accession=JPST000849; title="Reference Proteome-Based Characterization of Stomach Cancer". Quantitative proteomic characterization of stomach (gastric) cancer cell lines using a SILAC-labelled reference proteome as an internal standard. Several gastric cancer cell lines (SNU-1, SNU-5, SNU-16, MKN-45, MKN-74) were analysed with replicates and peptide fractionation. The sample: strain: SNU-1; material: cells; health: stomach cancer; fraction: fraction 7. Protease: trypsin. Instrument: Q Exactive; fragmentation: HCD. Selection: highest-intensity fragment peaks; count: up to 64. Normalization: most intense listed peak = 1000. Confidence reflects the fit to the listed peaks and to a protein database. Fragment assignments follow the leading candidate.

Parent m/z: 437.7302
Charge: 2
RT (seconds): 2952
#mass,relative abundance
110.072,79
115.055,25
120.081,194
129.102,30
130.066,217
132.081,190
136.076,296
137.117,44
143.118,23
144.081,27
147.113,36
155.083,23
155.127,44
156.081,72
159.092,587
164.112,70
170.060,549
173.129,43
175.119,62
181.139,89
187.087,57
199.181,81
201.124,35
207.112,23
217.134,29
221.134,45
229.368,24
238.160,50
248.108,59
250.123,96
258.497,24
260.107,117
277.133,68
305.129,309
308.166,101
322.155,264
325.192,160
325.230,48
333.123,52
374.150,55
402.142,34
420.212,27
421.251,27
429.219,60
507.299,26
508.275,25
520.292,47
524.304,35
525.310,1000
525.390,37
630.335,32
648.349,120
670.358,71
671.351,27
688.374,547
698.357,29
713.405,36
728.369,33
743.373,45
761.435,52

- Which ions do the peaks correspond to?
  y5 = 525.31, W immonium = 159.09, y6 = 688.37, Y immonium = 136.08, a2 = 322.16, y3 = 325.19, y3-17 = 308.17, y1 = 181.14, y6-18 = 670.36, y1-17 = 164.11, precursor-17^2+ = 429.22, y2 = 238.16, y2-17 = 221.13, SL-28 internal = 173.13, SL internal = 201.12, y6-17 = 671.35, y4-17 = 421.25, y5-18 = 507.30

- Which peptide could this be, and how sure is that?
  WYSLSGR[Label:13C(6)]
Estimated confidence: 99%

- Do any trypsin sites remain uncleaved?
  No, none.